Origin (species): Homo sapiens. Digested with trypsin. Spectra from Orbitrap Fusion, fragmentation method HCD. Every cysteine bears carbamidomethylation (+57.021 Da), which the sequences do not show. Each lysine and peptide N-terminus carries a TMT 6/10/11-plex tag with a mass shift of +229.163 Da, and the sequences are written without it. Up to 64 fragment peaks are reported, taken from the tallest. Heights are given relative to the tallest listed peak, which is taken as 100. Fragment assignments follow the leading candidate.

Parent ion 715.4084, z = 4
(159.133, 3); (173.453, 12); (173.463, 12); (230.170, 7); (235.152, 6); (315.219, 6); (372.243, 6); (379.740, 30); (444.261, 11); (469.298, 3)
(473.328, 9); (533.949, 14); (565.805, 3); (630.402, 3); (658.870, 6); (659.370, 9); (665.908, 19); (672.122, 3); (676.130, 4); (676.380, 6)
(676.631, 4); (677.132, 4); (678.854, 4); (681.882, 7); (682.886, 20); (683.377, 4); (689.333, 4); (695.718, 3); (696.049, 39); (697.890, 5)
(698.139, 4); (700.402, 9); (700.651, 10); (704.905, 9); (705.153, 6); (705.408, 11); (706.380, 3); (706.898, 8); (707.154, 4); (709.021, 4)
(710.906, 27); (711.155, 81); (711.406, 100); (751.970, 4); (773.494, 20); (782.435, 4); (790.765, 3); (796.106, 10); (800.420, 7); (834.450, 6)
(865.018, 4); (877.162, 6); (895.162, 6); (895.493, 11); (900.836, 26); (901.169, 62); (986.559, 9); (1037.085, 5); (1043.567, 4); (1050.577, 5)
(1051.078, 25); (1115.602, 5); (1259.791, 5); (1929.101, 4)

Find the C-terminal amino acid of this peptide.
Lysine (K)

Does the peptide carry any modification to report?
None to report.

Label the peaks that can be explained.
mz,ion
473.328,y2 +PK
315.219,y3++ +R
379.740,y4++ +E
444.261,y5++ +E
565.805,y7++ +NE
678.854,y9++ +PE
800.420,y11++ +SR
533.949,y11+++
1043.567,y13++ +KE
696.049,y13+++
773.494,b3 +KAD
1259.791,b5 +KE
630.402,b5++
751.970,b7++ +SR
865.018,b9++ +PE
986.559,b11++ +NE
1051.078,b12++ +E
1115.602,b13++ +E
796.106,b14+++ +R
710.906,p-H2O++++
711.155,p-NH3++++
230.170,tag ion
711.406,p-NH3++++ M+1

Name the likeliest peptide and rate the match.
- KADKESRPENEEERPK | high

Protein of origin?
Protein XRP2 (RP2, O75695), residues 10 to 25.

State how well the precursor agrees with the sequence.
We calculate m/z 715.4090, so the error is -0.8 ppm.